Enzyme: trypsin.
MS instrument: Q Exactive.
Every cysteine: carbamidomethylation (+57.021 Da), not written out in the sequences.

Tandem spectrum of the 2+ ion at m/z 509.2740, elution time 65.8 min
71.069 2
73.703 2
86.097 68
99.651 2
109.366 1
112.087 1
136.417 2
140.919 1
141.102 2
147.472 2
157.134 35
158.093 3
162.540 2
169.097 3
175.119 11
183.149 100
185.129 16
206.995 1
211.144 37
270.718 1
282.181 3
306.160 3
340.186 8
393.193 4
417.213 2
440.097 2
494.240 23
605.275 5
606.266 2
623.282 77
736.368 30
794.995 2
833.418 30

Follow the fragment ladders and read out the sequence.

The neutral mass calculated from the precursor m/z 509.2740 and charge 2+ is 1016.533 Da.

y ladder as read from the C-terminus, with water plus a proton (19.018) as the base:
y1 175.119: +156.101 = R
y2 306.160: +131.041 = M
y3 393.193: +87.033 = S
y4 494.240: +101.047 = T
y5 623.282: +129.042 = E
y6 736.368: +113.086 = L/I
y7 833.418: +97.050 = P
What is left from the last y ion to MH+: 184.12 = possibly A + L/I

Here is the b series, read from the N-terminus and starting from a proton (1.007):
b2 185.129: +184.122 = possibly A + L/I
b3 282.181: +97.052 = P

That gives <gap 184.122>PLETSMR; these steps do not settle the rest. Read L as L or I.

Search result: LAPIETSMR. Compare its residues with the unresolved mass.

LA accounts for the 184.122 gap (calc. 184.121).
The peptide's calculated mass is 1016.532 Da.

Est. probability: 0.99
Fragment ions:
int PI-CO: 183.149
y5: 623.282
immonium L/I: 86.097
int PI: 211.144
a2: 157.134
y6: 736.368
y7: 833.418
y4: 494.240
b2: 185.129
y1: 175.119
int PIE: 340.186
y5-H2O: 605.275
y3: 393.193
y1-NH3: 158.093
b3: 282.181
int AP: 169.097
y2: 306.160
y7(2+): 417.213
int AP-CO: 141.102
immonium R-NH3: 112.087